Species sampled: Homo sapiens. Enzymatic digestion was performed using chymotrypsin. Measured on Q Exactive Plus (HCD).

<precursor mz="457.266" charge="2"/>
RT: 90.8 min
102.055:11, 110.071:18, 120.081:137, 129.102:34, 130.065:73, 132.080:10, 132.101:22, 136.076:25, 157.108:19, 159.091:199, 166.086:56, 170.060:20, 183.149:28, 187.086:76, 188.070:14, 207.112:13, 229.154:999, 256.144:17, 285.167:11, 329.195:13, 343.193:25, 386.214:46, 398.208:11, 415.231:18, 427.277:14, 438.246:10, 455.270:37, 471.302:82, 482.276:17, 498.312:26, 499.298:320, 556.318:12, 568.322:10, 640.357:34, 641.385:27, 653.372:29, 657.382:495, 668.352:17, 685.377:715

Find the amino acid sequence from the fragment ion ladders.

With m/z 457.266 and charge 2+, the precursor has a neutral mass of 912.517 Da.

y series read C-terminus first; origin at water plus a proton (19.018):
y1 132.101: +113.083 = L/I
y2 229.154: +97.053 = P
y3 415.231: +186.077 = W
MH+ exceeds the last y ion by 498.29, corresponding to an unresolved gap

b ladder, starting at 1.007 for a proton, read from the N-terminus:
b2 285.167: +284.160 = a gap consistent with Q + R
b3 386.214: +101.047 = T
b4 499.298: +113.084 = L/I
b5 685.377: +186.079 = W
From the final b ion to the full peptide (MH+, water subtracted): 210.14 = a gap consistent with L/I + P

That gives [284.160 Da]TLWPL; these steps do not settle the rest. L = Leu or Ile.

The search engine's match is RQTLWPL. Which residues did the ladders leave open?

RQ accounts for the 284.160 gap (calc. 284.160).
The whole peptide comes to 912.518 Da, against 912.517 measured.

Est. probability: 0.98
What each peak is: y1 = 132.101, Imm-W = 159.091, y2 = 229.154, b2 = 285.167, b5 2+ = 343.193, b3 = 386.214, y3 = 415.231, a4 = 471.302, b4-NH3 = 482.276, b4 = 499.298, a5 = 657.382, b5-NH3 = 668.352, b5 = 685.377